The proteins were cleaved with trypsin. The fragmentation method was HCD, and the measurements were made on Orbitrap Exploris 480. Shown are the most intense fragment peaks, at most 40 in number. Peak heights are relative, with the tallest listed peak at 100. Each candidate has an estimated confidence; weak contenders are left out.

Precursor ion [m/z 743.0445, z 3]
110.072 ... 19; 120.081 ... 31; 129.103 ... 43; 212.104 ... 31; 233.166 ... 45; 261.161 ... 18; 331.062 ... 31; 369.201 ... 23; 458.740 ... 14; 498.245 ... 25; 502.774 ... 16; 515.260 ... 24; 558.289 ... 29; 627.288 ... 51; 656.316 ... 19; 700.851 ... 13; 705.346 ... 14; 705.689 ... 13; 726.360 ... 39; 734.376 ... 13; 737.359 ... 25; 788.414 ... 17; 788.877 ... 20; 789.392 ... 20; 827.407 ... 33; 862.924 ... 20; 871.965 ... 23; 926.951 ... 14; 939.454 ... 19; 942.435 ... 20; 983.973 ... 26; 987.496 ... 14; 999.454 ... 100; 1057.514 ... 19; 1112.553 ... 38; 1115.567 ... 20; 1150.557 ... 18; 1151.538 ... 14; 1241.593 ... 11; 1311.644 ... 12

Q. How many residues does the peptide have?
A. 19 residues.

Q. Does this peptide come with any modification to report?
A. No modification to report.

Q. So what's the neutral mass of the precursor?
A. A neutral mass of 2226.112 Da follows from (m/z − 1.00728) × 3.

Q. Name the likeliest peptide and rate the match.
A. IFDKFHQAQLGDTVEEHGR
Reliability: very likely, 90%
Competing matches: none

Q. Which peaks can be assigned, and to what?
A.
110.072	immonium H
120.081	immonium F
233.166	a2+
261.161	b2+
369.201	y3+
458.740	b7++
498.245	y4+
558.289	b9++
627.288	y5+
656.316	y12++
700.851	b12++
705.346	y18+++
726.360	y6+
737.359	prec-NH3+++
788.414	b6+
788.877	y14++
827.407	y7+
942.435	y8+
983.973	y17++
987.496	b8+
999.454	y9+
1057.514	y18++
1112.553	y10+
1115.567	b9+
1311.644	y12+